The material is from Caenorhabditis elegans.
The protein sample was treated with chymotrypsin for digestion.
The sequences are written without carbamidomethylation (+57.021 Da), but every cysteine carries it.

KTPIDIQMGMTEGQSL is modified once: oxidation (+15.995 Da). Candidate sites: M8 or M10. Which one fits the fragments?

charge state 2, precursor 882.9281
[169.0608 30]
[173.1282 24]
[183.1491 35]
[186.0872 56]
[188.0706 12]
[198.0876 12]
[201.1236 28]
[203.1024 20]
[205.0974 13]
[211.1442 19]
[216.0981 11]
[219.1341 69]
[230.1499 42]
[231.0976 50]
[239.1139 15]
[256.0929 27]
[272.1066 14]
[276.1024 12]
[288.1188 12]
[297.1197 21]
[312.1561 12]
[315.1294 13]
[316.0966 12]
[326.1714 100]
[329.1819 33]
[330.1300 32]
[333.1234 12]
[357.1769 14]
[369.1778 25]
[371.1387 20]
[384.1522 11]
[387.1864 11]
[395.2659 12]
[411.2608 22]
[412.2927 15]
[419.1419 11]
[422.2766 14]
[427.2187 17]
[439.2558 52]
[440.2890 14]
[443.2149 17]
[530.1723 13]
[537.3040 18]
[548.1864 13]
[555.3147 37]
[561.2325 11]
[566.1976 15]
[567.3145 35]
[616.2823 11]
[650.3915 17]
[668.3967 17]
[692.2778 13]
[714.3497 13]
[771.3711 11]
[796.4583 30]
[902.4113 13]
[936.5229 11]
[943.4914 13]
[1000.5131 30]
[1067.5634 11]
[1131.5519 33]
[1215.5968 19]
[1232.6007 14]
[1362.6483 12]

Assigned site M8: KTPIDIQM[Oxidation]GMTEGQSL. Placement on M8 fits b8 at 943.4914 and b9 at 1000.5131; placement on M10 does not.

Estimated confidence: 0.98
Peak labels: 201.12 y2-H2O | 219.13 y2 | 230.15 b2 | 288.12 internal TEG | 297.12 internal EGQ-H2O | 315.13 internal EGQ | 326.17 internal PID | 329.18 y3-H2O | 333.12 internal QM[Oxidation]G | 357.18 internal DIQ | 387.19 y4-NH3 | 412.29 a4 | 422.28 b4-H2O | 427.22 internal TPID | 439.26 internal PIDI | 440.29 b4 | 537.30 b5-H2O | 555.31 b5 | 567.31 internal PIDIQ | 650.39 b6-H2O | 668.40 b6 | 714.35 internal PIDIQM[Oxidation] | 796.46 b7 | 943.49 b8 | 1000.51 b9 | 1131.55 b10 | 1232.60 b11